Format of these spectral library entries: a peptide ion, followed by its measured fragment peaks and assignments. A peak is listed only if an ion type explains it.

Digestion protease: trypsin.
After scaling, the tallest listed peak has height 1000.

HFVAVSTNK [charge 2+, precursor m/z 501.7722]
(1002.5358,358) = precursor
(865.4752,143) = y8
(718.4094,333) = y7
(623.3278,21) = b6-H2O
(619.3392,107) = y6
(554.3104,108) = b5
(548.3029,61) = y5
(526.3140,40) = a5
(493.2617,15) = precursor-NH3++
(455.2396,161) = b4
(449.2361,130) = y4
(384.2021,87) = b3
(366.1921,156) = b3-H2O
(362.2023,63) = y3
(318.1817,64) = internal FVA
(285.1346,590) = b2
(270.1801,12) = internal VAV
(261.1552,147) = y2
(257.1396,522) = a2
(247.1443,16) = internal FV
(244.1282,71) = y2-NH3
(243.1443,16) = y2-H2O
(219.1502,15) = internal FV-CO
(171.1125,35) = internal VA
(147.1126,163) = y1
(130.0862,82) = y1-NH3
(129.1022,404) = y1-H2O
(120.0806,153) = immonium F
(110.0713,1000) = immonium H
(87.0552,76) = immonium N
(84.0808,138) = immonium K-NH3
(74.0601,40) = immonium T
(72.0807,65) = immonium V
Confidence: very strong, 99%

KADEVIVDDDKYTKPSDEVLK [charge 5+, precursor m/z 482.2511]
(1179.6283,120) = y10
(1016.5577,127) = y9
(915.5219,119) = y8
(876.4395,142) = y15++
(826.9047,578) = y14++
(818.3985,96) = y14-NH3++
(787.4202,841) = y7
(769.3912,348) = y13++
(711.8794,106) = y12++
(690.3680,162) = y6
(656.3614,151) = b6
(590.3119,115) = y10++
(584.6281,332) = y15+++
(551.6053,158) = y14+++
(543.2778,962) = b5
(528.2298,146) = internal PSDEV
(525.2661,170) = b5-H2O
(515.2834,231) = a5
(488.3076,127) = y4
(444.2092,777) = b4
(429.1591,105) = internal PSDE
(426.1980,233) = b4-H2O
(416.2160,110) = a4
(394.2136,313) = y7++
(359.2653,81) = y3
(344.1450,92) = internal DEV
(316.1152,77) = internal ADE
(315.1661,177) = b3
(297.1554,102) = b3-H2O
(260.1972,162) = y2
(229.1183,116) = internal EV
(215.1034,87) = internal VD
(213.1601,109) = internal VI
(201.1235,1000) = internal EV-CO
(187.1076,74) = internal VD-CO
(185.1651,361) = internal VI-CO
(183.1131,153) = b2-NH3
Confidence: very strong, 99%